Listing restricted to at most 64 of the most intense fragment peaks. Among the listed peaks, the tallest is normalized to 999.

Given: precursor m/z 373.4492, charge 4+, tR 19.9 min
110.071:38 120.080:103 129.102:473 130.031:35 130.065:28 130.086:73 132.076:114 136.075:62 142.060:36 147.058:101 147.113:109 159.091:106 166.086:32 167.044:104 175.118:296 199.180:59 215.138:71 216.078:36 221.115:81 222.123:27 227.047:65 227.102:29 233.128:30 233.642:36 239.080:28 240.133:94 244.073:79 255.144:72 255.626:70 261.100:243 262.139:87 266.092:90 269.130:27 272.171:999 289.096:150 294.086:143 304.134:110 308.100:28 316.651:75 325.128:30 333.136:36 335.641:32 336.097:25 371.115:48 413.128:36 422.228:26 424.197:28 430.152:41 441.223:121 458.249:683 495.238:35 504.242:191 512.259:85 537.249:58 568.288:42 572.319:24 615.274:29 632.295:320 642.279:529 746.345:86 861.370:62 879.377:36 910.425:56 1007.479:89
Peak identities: 147.113: y1 | 262.139: y2 | 910.425: y7 | 1007.479: y8 | 504.242: y8^2+ | 568.288: y9^2+ | 129.102: y1-H2O | 130.086: y1-NH3 | 495.238: y8-H2O^2+ | 199.180: a2 | 136.075: imm Y
Rank 1: LLEKPYVRDDDK (0.90)
PTMs: none; Monoisotopic mass: 1489.7777 Da; Mass error: -6.7 ppm; Source protein: Protein PRRC2C (PRRC2C, Q9Y520); Residues: 1317-1328

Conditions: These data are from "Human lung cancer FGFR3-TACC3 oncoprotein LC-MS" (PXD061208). The sample under study is from Homo sapiens. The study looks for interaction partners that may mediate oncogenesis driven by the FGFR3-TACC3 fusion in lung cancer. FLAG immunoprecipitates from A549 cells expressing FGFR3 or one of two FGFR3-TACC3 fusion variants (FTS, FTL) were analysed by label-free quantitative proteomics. Proteolysis: trypsin. The peptide ions were fragmented by HCD; the mass spectrometer was Orbitrap Exploris 480.